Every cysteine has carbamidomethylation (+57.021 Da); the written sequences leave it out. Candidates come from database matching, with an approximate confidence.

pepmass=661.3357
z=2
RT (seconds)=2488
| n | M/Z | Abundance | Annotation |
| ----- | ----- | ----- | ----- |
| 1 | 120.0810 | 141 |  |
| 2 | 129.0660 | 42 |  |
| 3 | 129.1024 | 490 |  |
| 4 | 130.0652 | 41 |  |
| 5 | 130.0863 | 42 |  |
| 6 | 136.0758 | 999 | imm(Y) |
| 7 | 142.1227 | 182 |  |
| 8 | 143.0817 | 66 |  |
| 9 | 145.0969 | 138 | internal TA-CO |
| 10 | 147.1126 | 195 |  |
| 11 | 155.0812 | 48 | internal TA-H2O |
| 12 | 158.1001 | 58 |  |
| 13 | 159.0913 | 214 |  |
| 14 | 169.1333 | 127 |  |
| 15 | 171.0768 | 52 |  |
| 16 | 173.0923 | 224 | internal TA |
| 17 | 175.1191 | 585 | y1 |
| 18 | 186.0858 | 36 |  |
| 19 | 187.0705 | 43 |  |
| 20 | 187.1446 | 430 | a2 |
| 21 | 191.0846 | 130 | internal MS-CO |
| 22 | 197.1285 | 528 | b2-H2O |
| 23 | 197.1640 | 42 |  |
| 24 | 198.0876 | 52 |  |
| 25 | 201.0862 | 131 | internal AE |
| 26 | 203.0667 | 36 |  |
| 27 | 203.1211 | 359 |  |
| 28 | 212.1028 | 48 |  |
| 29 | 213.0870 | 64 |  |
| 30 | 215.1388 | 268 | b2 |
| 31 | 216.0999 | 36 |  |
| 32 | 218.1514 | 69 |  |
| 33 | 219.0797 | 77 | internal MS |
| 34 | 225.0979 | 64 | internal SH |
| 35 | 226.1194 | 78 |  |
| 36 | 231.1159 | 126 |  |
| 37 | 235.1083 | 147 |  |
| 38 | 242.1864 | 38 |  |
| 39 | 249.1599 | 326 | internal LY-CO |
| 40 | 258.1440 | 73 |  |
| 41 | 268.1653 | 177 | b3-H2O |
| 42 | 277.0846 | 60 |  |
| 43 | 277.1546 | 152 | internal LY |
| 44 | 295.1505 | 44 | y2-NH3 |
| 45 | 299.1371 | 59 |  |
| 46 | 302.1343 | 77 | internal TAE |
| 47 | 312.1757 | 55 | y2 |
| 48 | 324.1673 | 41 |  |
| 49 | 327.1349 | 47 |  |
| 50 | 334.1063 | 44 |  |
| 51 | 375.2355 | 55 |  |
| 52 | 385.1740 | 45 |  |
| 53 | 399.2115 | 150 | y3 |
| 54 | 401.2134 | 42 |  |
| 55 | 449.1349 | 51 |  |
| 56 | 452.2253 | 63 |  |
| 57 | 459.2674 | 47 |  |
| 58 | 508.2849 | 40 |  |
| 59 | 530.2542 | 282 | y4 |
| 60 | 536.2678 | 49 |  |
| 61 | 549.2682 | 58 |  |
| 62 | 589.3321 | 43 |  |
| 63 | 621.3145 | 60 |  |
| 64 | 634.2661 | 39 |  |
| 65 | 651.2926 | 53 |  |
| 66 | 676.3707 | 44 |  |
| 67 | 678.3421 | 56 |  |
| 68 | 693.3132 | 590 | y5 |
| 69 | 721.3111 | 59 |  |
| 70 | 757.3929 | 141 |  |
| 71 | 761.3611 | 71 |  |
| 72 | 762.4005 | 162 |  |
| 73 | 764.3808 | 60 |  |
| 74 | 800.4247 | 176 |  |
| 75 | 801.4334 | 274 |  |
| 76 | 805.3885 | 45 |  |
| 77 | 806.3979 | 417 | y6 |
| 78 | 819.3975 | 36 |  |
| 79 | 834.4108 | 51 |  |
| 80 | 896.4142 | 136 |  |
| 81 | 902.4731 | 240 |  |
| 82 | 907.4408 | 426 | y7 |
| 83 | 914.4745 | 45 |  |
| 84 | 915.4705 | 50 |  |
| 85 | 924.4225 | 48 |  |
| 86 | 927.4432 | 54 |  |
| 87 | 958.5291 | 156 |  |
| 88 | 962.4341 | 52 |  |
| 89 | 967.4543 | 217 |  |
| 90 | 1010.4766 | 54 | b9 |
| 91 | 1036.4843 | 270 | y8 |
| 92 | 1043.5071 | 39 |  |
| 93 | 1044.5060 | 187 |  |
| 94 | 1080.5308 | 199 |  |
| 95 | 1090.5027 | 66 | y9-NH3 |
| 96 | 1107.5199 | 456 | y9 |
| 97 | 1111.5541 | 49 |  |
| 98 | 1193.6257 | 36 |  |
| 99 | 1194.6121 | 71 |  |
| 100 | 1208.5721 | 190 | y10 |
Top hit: ITAETLYMSHR, fairly high
Modifications: none
Share of listed intensity explained: 53%
Bond coverage: 10 of 10
Source protein: Extended synaptotagmin-1 (Esyt1, Q3U7R1)
Residues: 105-115
Taxon: Mus musculus
Order not shown by the fragments: none

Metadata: Material from Mus musculus was analysed. Protein cleavage by trypsin. The fragmentation method was HCD, and the measurements were made on Q Exactive.